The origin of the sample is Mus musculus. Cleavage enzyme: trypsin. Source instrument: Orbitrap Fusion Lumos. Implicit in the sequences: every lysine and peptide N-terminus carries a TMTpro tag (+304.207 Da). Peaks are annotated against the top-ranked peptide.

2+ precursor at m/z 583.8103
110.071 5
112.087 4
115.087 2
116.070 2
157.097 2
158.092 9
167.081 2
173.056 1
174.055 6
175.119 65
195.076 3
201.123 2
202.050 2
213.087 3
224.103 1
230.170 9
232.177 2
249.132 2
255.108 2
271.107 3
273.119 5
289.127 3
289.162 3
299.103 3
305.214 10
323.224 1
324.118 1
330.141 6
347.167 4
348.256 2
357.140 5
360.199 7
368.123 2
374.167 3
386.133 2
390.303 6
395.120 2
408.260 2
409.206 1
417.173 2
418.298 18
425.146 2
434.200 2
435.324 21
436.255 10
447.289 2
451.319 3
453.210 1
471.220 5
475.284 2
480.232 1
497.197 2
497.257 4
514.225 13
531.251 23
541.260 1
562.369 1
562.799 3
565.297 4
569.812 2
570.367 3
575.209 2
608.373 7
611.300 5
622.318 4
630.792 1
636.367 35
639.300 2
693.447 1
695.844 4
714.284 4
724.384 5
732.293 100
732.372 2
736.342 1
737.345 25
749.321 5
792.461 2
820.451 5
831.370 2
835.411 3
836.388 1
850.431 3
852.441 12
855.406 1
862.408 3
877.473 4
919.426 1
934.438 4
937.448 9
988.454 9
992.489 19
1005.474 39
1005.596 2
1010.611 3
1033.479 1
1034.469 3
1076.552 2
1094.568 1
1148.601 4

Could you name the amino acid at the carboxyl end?
R, arginine.

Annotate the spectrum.
175.12 is y(1), 347.17 is y(3), 434.20 is y(4), 531.25 is y(5), 749.32 is y(6), 418.30 is b(1), 636.37 is b(2), 820.45 is b(4), 877.47 is b(5), 158.09 is y(1)-NH3, 273.12 is y(2)-NH3, 330.14 is y(3)-NH3, 417.17 is y(4)-NH3, 514.23 is y(5)-NH3, 732.29 is y(6)-NH3, 390.30 is a(1), 608.37 is a(2), 792.46 is a(4), 173.06 is GD internal, 357.14 is PSGD internal, 112.09 is imm(R-NH3), 305.21 is whole tag

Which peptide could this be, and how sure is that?
#1 LW[+31.9898]PSGDR: 0.90

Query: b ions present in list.
b1, b2, b4 and b5.

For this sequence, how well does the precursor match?
m/z calculated: 583.8099. Resulting error: +0.7 ppm.